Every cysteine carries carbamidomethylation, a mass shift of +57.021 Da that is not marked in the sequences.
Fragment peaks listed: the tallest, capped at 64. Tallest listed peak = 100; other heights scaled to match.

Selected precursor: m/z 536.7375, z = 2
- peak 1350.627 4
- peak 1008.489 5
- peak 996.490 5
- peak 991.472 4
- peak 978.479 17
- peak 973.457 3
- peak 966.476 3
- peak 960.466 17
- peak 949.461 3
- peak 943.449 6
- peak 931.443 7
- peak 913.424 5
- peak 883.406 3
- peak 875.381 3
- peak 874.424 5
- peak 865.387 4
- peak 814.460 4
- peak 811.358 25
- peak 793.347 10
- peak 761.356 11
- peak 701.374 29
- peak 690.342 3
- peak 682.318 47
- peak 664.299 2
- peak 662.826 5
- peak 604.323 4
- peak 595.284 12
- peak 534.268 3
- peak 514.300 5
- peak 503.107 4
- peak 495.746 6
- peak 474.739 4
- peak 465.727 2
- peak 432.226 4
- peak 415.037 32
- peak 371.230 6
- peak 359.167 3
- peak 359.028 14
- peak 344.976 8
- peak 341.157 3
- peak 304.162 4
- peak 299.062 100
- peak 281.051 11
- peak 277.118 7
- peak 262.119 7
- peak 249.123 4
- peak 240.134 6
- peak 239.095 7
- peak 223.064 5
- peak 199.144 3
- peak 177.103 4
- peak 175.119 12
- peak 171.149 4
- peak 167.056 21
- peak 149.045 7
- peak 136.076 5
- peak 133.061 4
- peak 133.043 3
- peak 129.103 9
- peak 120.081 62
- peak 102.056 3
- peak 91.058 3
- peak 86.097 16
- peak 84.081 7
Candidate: GGFESYQER
Confidence: firm
Not ruled out: none
Mods: none; Monoisotopic mass: 1071.4621 Da; Mass error: -1.6 ppm; Bond coverage: 5 of 8; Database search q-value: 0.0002; Neutral mass: 1071.460 Da
Interpreted peaks:
- peak 1350.627 4 <?>
- peak 1008.489 5 <?>
- peak 996.490 5 <?>
- peak 991.472 4 <?>
- peak 978.479 17 <?>
- peak 973.457 3 <?>
- peak 966.476 3 <?>
- peak 960.466 17 <?>
- peak 949.461 3 <?>
- peak 943.449 6 <?>
- peak 931.443 7 <?>
- peak 913.424 5 <?>
- peak 883.406 3 <?>
- peak 875.381 3 <?>
- peak 874.424 5 <?>
- peak 865.387 4 <?>
- peak 814.460 4 <?>
- peak 811.358 25 <y6>
- peak 793.347 10 <y6-H2O>
- peak 761.356 11 <?>
- peak 701.374 29 <?>
- peak 690.342 3 <?>
- peak 682.318 47 <y5>
- peak 664.299 2 <?>
- peak 662.826 5 <?>
- peak 604.323 4 <?>
- peak 595.284 12 <y4>
- peak 534.268 3 <?>
- peak 514.300 5 <?>
- peak 503.107 4 <?>
- peak 495.746 6 <?>
- peak 474.739 4 <?>
- peak 465.727 2 <?>
- peak 432.226 4 <?>
- peak 415.037 32 <?>
- peak 371.230 6 <?>
- peak 359.167 3 <?>
- peak 359.028 14 <?>
- peak 344.976 8 <?>
- peak 341.157 3 <?>
- peak 304.162 4 <y2>
- peak 299.062 100 <?>
- peak 281.051 11 <?>
- peak 277.118 7 <?>
- peak 262.119 7 <b3>
- peak 249.123 4 <?>
- peak 240.134 6 <?>
- peak 239.095 7 <?>
- peak 223.064 5 <?>
- peak 199.144 3 <?>
- peak 177.103 4 <?>
- peak 175.119 12 <y1>
- peak 171.149 4 <?>
- peak 167.056 21 <?>
- peak 149.045 7 <?>
- peak 136.076 5 <immonium Y>
- peak 133.061 4 <?>
- peak 133.043 3 <?>
- peak 129.103 9 <?>
- peak 120.081 62 <immonium F>
- peak 102.056 3 <immonium E>
- peak 91.058 3 <?>
- peak 86.097 16 <?>
- peak 84.081 7 <?>

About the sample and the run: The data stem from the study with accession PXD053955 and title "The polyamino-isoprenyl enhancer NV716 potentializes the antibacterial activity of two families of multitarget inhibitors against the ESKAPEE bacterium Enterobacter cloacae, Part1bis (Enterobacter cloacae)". The biological source of the sample is Enterobacter cloacae. Sample details: strain: ATCC 23355; material: cell lysate; extract: streptavidin enrichment of click-labelled proteins. The proteins were cleaved with trypsin. Measured on Q Exactive Plus. Charge deconvolution was applied to those fragments whose charge was readable.